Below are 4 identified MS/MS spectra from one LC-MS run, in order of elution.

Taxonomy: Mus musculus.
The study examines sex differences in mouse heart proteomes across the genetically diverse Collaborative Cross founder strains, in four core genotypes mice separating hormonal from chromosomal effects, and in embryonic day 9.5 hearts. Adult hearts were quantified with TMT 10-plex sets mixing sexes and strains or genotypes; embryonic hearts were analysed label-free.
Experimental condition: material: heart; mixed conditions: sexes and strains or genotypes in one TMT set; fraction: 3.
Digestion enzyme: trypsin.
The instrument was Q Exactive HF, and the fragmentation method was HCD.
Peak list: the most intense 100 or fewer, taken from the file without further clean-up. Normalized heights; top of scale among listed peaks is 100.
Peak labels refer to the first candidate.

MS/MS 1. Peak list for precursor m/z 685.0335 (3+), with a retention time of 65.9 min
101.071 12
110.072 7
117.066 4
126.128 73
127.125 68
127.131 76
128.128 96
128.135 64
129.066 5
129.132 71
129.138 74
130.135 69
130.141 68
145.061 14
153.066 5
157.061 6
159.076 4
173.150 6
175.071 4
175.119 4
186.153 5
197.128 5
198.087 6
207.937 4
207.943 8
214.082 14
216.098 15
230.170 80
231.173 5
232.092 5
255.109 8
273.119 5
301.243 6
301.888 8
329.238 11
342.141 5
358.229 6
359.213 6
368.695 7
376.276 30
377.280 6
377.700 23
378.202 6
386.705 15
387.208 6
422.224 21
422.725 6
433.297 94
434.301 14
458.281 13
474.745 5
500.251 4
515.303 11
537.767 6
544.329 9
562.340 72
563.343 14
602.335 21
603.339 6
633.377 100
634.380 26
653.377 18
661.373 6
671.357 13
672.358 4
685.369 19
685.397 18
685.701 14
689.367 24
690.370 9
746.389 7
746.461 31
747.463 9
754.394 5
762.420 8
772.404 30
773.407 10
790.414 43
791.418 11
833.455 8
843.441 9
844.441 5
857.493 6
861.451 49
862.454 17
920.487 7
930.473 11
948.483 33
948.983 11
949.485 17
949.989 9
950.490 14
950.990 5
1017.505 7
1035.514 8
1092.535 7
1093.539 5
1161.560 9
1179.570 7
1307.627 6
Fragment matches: 376.276: y1; 433.297: y2; 562.340: y3; 633.377: y4; 746.461: y5; 329.238: b1; 458.281: b2; 515.303: b3; 602.335: b4; 689.367: b5; 790.414: b6; 861.451: b7; 948.483: b8; 1035.514: b9; 1092.535: b10; 1179.570: b11; 1307.627: b12; 544.329: y3-H2O; 857.493: y6-NH3; 671.357: b5-H2O; 772.404: b6-H2O; 843.441: b7-H2O; 930.473: b8-H2O; 1017.505: b9-H2O; 1161.560: b11-H2O; 301.243: a1; 661.373: a5; 762.420: a6; 833.455: a7; 920.487: a8; 117.066: int. GS-CO; 145.061: int. GS; 157.061: int. SS-H2O; 159.076: int. AS; 175.071: int. SS; 198.087: int. SQ-H2O; 214.082: int. GSS-H2O; 216.098: int. SQ; 232.092: int. GSS; 255.109: int. GSQ-H2O; 273.119: int. GSQ; 101.071: Imm-Q; 230.170: whole tag; 126.128: reporter ion; 127.125: reporter ion; 127.131: reporter ion; 128.128: reporter ion; 128.135: reporter ion; 129.132: reporter ion; 129.138: reporter ion; 130.135: reporter ion; 130.141: reporter ion; 231.173: whole tag iso1; 377.280: y1 iso1; 434.301: y2 iso1; 563.343: y3 iso1; 603.339: b4 iso1; 634.380: y4 iso1; 672.358: b5-H2O iso1; 690.370: b5 iso1; 747.463: y5 iso1; 773.407: b6-H2O iso1; 791.418: b6 iso1; 844.441: b7-H2O iso1; 862.454: b7 iso1; 949.485: b8 iso1; 950.490: b8 iso2; 1093.539: b10 iso1
Best hit: (tmt)-VEGSSTASSGSQLAEGK(tmt)
Certainty: 0.99

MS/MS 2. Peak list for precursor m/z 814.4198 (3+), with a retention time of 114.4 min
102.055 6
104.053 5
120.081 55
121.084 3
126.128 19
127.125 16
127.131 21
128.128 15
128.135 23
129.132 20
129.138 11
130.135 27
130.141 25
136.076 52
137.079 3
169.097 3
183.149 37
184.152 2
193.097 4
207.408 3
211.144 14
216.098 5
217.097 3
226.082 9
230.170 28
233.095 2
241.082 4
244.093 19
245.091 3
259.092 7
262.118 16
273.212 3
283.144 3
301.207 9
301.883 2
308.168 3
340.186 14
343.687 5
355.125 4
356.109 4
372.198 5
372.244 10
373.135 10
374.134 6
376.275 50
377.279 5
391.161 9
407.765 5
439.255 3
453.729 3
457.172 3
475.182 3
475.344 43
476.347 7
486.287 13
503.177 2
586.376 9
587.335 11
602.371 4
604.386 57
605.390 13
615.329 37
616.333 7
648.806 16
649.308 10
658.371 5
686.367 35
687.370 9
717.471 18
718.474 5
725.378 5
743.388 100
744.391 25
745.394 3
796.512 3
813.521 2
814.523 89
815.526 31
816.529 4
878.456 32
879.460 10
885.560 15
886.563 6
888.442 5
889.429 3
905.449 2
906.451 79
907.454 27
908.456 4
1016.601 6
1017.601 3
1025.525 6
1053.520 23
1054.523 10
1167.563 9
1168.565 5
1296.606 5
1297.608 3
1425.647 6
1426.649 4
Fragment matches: 376.275: y1; 475.344: y2; 604.386: y3; 717.471: y4; 407.765: y5(2+); 885.560: y6; 1016.601: y7; 301.207: b1; 372.244: b2; 486.287: b3; 615.329: b4; 686.367: b5; 743.388: b6; 906.451: b7; 1053.520: b8; 1167.563: b9; 1296.606: b10; 1425.647: b11; 586.376: y3-H2O; 796.512: y5-H2O; 905.449: y14-NH3(2+); 725.378: b6-H2O; 888.442: b7-H2O; 889.429: b7-NH3; 273.212: a1; 587.335: a4; 658.371: a5; 878.456: a7; 1025.525: a8; 169.097: int. AP; 183.149: int. PI-CO; 211.144: int. PI; 216.098: int. NE-CO; 226.082: int. NE-H2O; 241.082: int. EE-H2O; 244.093: int. NE; 259.092: int. EE; 262.118: int. FN; 340.186: int. PIE; 355.125: int. NEE-H2O; 373.135: int. NEE; 391.161: int. FNE; 439.255: int. PIEV; 102.055: Imm-E; 104.053: Imm-M; 120.081: Imm-F; 136.076: Imm-Y; 230.170: whole tag; 126.128: reporter ion; 127.125: reporter ion; 127.131: reporter ion; 128.128: reporter ion; 128.135: reporter ion; 129.132: reporter ion; 129.138: reporter ion; 130.135: reporter ion; 130.141: reporter ion; 121.084: Imm-F iso1; 137.079: Imm-Y iso1; 184.152: int. PI-CO iso1; 377.279: y1 iso1; 476.347: y2 iso1; 605.390: y3 iso1; 616.333: b4 iso1; 687.370: b5 iso1; 718.474: y4 iso1; 744.391: b6 iso1; 745.394: b6 iso2; 879.460: a7 iso1; 886.563: y6 iso1; 907.454: b7 iso1; 908.456: b7 iso2; 1017.601: y7 iso1; 1054.523: b8 iso1; 1168.565: b9 iso1; 1297.608: b10 iso1; 1426.649: b11 iso1
Best hit: (tmt)-AANEAGYFNEEMAPIEVK(tmt)
Certainty: 0.99

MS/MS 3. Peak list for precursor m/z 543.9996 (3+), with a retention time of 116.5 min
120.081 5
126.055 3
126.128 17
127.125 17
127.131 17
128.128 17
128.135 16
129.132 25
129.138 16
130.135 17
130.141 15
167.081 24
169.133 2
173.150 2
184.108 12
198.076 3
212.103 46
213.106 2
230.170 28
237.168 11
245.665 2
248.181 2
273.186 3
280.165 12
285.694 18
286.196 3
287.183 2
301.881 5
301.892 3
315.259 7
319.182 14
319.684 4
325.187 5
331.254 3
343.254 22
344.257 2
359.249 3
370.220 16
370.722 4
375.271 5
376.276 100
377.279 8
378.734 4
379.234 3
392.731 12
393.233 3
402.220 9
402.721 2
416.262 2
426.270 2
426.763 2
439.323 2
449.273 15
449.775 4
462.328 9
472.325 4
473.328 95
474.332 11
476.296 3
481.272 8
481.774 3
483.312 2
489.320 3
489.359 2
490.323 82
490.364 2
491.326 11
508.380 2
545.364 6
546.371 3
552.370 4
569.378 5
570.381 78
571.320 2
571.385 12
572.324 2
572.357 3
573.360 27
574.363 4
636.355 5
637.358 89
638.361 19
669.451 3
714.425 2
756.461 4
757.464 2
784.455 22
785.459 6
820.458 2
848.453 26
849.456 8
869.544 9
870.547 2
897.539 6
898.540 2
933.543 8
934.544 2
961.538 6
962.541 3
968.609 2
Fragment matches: 376.276: y1; 473.328: y2; 237.168: y2(2+); 570.381: y3; 285.694: y3(2+); 669.451: y4; 343.254: b1; 490.323: b2; 637.358: b3; 848.453: b5; 961.538: b6; 359.249: y1-NH3; 552.370: y3-H2O; 573.360: b3-CH4SO; 784.455: b5-CH4SO; 897.539: b6-CH4SO; 315.259: a1; 462.328: a2; 820.458: a5; 933.543: a6; 184.108: int. PN-CO; 212.103: int. PN; 325.187: int. PNL; 120.081: Imm-F; 230.170: whole tag; 126.128: reporter ion; 127.125: reporter ion; 127.131: reporter ion; 128.128: reporter ion; 128.135: reporter ion; 129.132: reporter ion; 129.138: reporter ion; 130.135: reporter ion; 130.141: reporter ion; 213.106: int. PN iso1; 286.196: y3(2+) iso1; 344.257: b1 iso1; 377.279: y1 iso1; 474.332: y2 iso1; 491.326: b2 iso1; 571.385: y3 iso1; 574.363: b3-CH4SO iso1; 638.361: b3 iso1; 785.459: b5-CH4SO iso1; 849.456: b5 iso1; 898.540: b6-CH4SO iso1; 934.544: a6 iso1; 962.541: b6 iso1
Best hit: (tmt)-LFM(ox)PNLVPPK(tmt)
Certainty: 0.99

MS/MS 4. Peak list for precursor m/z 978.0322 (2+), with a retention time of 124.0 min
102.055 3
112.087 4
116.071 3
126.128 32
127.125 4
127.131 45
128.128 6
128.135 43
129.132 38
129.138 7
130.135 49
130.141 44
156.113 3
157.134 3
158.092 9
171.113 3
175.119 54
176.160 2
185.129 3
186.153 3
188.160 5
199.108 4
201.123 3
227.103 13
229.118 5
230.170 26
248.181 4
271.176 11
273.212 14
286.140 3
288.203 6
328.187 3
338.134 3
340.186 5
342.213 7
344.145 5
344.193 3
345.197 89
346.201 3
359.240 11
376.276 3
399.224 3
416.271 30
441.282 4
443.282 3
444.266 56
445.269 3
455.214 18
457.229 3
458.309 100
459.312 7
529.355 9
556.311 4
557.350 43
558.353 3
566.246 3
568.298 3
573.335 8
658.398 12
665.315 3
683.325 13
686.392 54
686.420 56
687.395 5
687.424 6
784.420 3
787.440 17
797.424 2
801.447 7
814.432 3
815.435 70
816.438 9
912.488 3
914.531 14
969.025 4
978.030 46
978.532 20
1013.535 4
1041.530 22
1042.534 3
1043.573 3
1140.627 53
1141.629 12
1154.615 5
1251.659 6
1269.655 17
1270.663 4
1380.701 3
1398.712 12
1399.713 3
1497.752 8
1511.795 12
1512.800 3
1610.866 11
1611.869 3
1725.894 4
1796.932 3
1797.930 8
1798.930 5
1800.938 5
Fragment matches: 175.119: y1; 288.203: y2; 359.240: y3; 458.309: y4; 573.335: y5; 686.420: y6; 801.447: y7; 914.531: y8; 1043.573: y9; 1140.627: y10; 1398.712: y12; 1511.795: y13; 1610.866: y14; 345.197: b1; 444.266: b2; 557.350: b3; 686.392: b4; 815.435: b5; 912.488: b6; 1041.530: b7; 1154.615: b8; 1497.752: b11; 158.092: y1-NH3; 271.176: y2-NH3; 342.213: y3-NH3; 441.282: y4-NH3; 556.311: y5-NH3; 784.420: y7-NH3; 1251.659: y11-H2O; 1380.701: y12-H2O; 797.424: b5-H2O; 416.271: a2; 529.355: a3; 658.398: a4; 787.440: a5; 1013.535: a7; 969.025: parent-H2O(2+); 978.030: parent(2+); 157.134: int. AL-CO; 171.113: int. VA; 185.129: int. AL; 199.108: int. EP-CO; 201.123: int. ID-CO; 227.103: int. EP; 229.118: int. ID; 286.140: int. DVA; 328.187: int. LDV; 340.186: int. PEI; 344.145: int. DLD; 399.224: int. LDVA; 455.214: int. PEID; 457.229: int. IDLD; 568.298: int. PEIDL; 683.325: int. PEIDLD; 102.055: Imm-E; 112.087: Imm-R-NH3; 230.170: whole tag; 126.128: reporter ion; 127.125: reporter ion; 127.131: reporter ion; 128.128: reporter ion; 128.135: reporter ion; 129.132: reporter ion; 129.138: reporter ion; 130.135: reporter ion; 130.141: reporter ion; 346.201: b1 iso1; 445.269: b2 iso1; 459.312: y4 iso1; 558.353: b3 iso1; 687.395: b4 iso1; 687.424: y6 iso1; 816.438: b5 iso1; 978.532: parent(2+) iso1; 1042.534: b7 iso1; 1141.629: y10 iso1; 1399.713: y12 iso1; 1512.800: y13 iso1; 1611.869: y14 iso1
Best hit: (tmt)-DVLEEPEIDLDVALR
Certainty: 0.99